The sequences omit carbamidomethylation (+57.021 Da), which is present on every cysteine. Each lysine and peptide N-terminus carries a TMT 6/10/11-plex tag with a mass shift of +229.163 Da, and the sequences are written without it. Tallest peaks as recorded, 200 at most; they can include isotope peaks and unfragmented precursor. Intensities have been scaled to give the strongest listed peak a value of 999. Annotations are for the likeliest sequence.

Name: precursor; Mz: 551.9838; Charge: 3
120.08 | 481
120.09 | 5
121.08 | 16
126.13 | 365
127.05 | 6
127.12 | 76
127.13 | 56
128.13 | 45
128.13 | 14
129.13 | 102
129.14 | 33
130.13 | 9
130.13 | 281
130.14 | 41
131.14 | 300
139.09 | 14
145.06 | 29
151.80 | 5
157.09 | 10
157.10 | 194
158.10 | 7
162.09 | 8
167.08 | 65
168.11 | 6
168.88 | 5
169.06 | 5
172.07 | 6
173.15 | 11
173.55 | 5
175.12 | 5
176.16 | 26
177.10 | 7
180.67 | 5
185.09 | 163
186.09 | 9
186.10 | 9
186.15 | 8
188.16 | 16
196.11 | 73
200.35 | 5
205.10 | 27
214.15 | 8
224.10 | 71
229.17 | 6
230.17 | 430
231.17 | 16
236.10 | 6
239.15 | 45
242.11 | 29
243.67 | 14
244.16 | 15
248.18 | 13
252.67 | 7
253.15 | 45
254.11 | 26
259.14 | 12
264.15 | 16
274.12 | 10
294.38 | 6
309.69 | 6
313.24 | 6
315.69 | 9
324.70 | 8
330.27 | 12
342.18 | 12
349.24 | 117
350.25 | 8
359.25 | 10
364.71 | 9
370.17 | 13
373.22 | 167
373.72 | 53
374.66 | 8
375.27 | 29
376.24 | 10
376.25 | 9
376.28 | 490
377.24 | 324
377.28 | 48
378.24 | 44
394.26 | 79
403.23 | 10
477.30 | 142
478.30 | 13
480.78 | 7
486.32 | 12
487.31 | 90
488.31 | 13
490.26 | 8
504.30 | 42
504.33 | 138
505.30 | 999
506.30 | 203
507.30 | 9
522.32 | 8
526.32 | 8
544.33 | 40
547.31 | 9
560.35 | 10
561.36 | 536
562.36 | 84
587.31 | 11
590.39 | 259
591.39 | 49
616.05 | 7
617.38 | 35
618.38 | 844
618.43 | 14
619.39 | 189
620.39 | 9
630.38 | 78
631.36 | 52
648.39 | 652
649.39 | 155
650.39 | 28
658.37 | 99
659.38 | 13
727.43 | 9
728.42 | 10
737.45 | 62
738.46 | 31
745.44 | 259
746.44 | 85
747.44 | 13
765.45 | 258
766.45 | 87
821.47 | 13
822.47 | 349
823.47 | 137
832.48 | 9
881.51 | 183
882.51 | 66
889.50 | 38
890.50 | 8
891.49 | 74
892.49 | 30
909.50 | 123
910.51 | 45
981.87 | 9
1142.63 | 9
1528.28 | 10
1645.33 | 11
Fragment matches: [(376.28, "y1"), (504.33, "y2"), (252.67, "y2++"), (561.36, "y3"), (648.39, "y4"), (324.70, "y4++"), (745.44, "y5"), (373.22, "y5++"), (832.48, "y6"), (889.50, "y7"), (377.24, "b1"), (505.30, "b2"), (618.38, "b3"), (765.45, "b4"), (822.47, "b5"), (909.50, "b6"), (359.25, "y1-NH3"), (486.32, "y2-H2O"), (487.31, "y2-NH3"), (244.16, "y2-NH3++"), (544.33, "y3-NH3"), (630.38, "y4-H2O"), (631.36, "y4-NH3"), (315.69, "y4-H2O++"), (727.43, "y5-H2O"), (364.71, "y5-NH3++"), (891.49, "b6-H2O"), (349.24, "a1"), (477.30, "a2"), (590.39, "a3"), (737.45, "a4"), (881.51, "a6"), (127.05, "internal-GS-H2O"), (145.06, "internal-GS"), (157.10, "internal-SP-CO"), (167.08, "internal-SP-H2O"), (177.10, "internal-FG-CO"), (185.09, "internal-SP"), (186.09, "internal-GQ"), (205.10, "internal-FG"), (224.10, "internal-GSP-H2O"), (242.11, "internal-GSP"), (370.17, "internal-PSGQ"), (120.08, "immonium F"), (230.17, "whole tag"), (126.13, "tag reporter"), (127.12, "tag reporter"), (127.13, "tag reporter"), (128.13, "tag reporter"), (128.13, "tag reporter"), (129.13, "tag reporter"), (129.14, "tag reporter"), (130.13, "tag reporter"), (130.13, "tag reporter"), (130.14, "tag reporter"), (131.14, "tag reporter"), (121.08, "immonium F isotope"), (158.10, "internal-SP-CO isotope"), (186.10, "internal-SP isotope"), (231.17, "whole tag isotope"), (350.25, "a1 isotope"), (373.72, "y5++ isotope"), (377.28, "y1 isotope"), (378.24, "b1 isotope"), (478.30, "a2 isotope"), (488.31, "y2-NH3 isotope"), (506.30, "b2 isotope"), (507.30, "b2 2nd isotope"), (562.36, "y3 isotope"), (591.39, "a3 isotope"), (619.39, "b3 isotope"), (620.39, "b3 2nd isotope"), (649.39, "y4 isotope"), (650.39, "y4 2nd isotope"), (738.46, "a4 isotope"), (746.44, "y5 isotope"), (747.44, "y5 2nd isotope"), (766.45, "b4 isotope"), (823.47, "b5 isotope"), (882.51, "a6 isotope"), (890.50, "y7 isotope"), (892.49, "b6-H2O isotope"), (910.51, "b6 isotope")]
Interpretation: FQLFGSPSGQK (prob. 99%)
Formula: C71[13C]8H122N16[15N]2O20 | Monoisotopic mass: 1652.9292 Da | Error: +0.2 ppm | Intensity explained: 92% | Bond coverage: 10 of 10 | Observed mass: 1652.930 Da

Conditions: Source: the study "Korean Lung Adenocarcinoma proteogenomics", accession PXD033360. Sample source (organism): Homo sapiens. Conditions of this sample: material: lung tissue; clinical group: never-smoker lung adenocarcinoma without EGFR or ALK alteration; extract: tryptic peptides, high-pH reversed-phase fraction, global proteome; fraction: 5. Proteins were digested with trypsin. MS/MS on Q Exactive, fragmentation by HCD.